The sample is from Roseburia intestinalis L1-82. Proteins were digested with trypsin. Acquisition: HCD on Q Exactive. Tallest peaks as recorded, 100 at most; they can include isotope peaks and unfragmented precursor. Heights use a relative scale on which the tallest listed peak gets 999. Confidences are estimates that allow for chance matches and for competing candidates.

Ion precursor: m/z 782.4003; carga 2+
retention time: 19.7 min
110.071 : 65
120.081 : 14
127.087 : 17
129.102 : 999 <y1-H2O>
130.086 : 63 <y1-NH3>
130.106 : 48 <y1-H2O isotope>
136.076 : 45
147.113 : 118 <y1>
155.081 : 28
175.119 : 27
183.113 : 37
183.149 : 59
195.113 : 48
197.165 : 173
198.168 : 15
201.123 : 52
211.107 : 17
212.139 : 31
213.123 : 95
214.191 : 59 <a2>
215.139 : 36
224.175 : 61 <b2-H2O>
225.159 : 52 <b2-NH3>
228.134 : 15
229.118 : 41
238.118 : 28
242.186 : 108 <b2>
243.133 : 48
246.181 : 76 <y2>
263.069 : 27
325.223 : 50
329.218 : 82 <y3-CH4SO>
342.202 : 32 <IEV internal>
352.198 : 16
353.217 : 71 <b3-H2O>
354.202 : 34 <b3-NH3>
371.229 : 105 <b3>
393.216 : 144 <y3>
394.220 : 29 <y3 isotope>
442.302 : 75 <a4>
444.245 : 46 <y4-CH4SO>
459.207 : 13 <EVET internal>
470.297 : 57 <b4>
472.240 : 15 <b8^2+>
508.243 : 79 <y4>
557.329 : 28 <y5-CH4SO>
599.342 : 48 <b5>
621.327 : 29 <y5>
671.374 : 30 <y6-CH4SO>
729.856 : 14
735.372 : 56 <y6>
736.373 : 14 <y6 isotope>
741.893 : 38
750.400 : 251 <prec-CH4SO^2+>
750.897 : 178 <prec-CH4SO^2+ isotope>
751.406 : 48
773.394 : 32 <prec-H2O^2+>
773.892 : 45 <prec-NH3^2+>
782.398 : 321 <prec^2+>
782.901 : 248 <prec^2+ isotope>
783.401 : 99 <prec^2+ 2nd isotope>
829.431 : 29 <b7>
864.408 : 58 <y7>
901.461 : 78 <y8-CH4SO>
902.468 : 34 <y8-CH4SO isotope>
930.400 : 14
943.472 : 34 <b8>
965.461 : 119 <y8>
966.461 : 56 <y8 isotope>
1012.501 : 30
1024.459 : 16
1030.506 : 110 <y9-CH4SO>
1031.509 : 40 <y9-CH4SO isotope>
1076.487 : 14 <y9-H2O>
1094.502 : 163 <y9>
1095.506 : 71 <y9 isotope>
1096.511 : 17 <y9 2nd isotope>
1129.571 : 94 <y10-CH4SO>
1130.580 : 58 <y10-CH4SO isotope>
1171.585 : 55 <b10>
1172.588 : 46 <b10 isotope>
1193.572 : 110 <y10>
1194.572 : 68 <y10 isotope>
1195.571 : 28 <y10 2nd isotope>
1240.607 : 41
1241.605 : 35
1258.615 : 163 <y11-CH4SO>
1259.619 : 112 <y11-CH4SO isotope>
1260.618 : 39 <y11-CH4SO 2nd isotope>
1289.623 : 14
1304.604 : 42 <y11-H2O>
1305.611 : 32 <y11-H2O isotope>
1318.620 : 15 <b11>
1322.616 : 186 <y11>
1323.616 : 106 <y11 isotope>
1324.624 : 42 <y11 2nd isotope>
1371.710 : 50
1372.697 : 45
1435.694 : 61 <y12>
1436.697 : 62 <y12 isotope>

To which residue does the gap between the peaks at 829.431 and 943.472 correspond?
With a residue mass of 114.043, asparagine (N) matches the gap of 114.041.

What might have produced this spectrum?
KIEVETENLDM[+15.9949]VK - 0.99

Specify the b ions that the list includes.
b2, b3, b4, b5, b7, b8, b10 and b11.

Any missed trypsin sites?
Yes: after K1 (1 in all).

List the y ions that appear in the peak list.
y1, y2, y3, y4, y5, y6, y7, y8, y9, y10, y11 and y12.